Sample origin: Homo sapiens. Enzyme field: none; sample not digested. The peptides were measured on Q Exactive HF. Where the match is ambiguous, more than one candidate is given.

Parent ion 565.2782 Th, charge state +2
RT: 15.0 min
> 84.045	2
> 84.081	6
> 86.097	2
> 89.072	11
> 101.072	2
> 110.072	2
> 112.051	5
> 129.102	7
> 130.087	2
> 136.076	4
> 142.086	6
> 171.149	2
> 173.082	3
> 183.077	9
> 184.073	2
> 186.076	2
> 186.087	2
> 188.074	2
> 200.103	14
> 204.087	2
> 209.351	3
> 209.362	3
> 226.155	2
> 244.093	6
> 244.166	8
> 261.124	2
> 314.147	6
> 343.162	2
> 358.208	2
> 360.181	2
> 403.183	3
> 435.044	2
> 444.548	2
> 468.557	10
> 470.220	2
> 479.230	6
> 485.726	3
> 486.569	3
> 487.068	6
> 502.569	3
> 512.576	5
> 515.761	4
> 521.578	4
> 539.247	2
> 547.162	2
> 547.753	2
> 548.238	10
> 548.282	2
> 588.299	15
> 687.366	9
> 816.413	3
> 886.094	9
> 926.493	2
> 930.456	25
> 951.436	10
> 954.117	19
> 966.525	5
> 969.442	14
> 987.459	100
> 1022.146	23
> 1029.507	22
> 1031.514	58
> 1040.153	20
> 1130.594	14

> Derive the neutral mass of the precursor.
1128.542 Da, the result of (m/z minus 1.00728) times 2.

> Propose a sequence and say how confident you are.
{"AQNEVTENPK": "very high, 99%"}

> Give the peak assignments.
- 84.045: E-H2O immonium
- 84.081: K-NH3 immonium
- 101.072: Q immonium
- 129.102: y1-H2O+
- 130.087: y1-NH3+
- 183.077: b2-NH3+
- 200.103: b2+
- 226.155: y2-H2O+
- 244.166: y2+
- 314.147: b3+
- 358.208: y3+
- 470.220: y4-NH3+
- 588.299: y5+
- 687.366: y6+
- 816.413: y7+
- 930.456: y8+